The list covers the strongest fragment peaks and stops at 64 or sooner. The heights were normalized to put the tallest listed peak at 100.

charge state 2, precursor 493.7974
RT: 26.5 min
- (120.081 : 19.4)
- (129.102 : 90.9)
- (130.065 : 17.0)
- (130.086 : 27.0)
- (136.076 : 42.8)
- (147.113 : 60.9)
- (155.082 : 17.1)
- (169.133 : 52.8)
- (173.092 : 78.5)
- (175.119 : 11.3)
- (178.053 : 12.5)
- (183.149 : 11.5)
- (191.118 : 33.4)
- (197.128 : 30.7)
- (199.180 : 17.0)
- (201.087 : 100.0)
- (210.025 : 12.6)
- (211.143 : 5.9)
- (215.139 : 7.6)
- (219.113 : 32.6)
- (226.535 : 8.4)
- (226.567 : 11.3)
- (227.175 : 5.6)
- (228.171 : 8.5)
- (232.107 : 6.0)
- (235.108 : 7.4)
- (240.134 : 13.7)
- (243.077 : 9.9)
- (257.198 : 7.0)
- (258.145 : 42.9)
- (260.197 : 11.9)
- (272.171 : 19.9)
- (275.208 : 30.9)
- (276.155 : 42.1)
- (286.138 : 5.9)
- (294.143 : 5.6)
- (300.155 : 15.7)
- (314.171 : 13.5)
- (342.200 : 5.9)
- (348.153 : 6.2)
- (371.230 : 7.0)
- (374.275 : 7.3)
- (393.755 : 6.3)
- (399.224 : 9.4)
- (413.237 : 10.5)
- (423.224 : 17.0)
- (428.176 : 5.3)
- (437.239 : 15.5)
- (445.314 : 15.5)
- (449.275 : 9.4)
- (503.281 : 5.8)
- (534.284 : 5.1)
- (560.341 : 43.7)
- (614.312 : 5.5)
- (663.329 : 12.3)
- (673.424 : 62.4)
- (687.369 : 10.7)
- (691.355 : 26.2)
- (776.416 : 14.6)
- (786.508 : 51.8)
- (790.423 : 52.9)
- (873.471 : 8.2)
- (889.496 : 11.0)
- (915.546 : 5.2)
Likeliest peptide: AEIIDAVKK
Confidence: firm
Molecular formula: C44H79N11O14
Monoisotopic mass: 985.5808 Da
Mass error: -0.6 ppm
Intensity explained: 48%
Cleavages seen: 8 of 8
Organism: Fervidobacterium pennivorans
Measured neutral mass: 985.580 Da
Ions assigned: 201.09 is b2, 129.10 is y1-H2O, 173.09 is a2, 673.42 is y6, 147.11 is y1, 786.51 is y7, 560.34 is y5, 275.21 is y2, 130.09 is y1-NH3, 300.16 is internal IDA, 445.31 is y4, 314.17 is b3, 413.24 is internal IIDA, 449.28 is y8-H2O²⁺, 399.22 is internal IDAV, 374.28 is y3, 257.20 is y2-H2O, 393.76 is y7²⁺, 286.14 is internal DAV, 342.20 is internal IID, 915.55 is y8

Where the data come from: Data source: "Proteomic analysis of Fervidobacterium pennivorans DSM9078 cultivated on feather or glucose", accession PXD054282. Source species: Fervidobacterium pennivorans DSM 9078. Recorded for this sample: strain: DSM 9078; genome: CP003260. Protease for the digest: trypsin. Spectra were acquired on Orbitrap Exploris 480.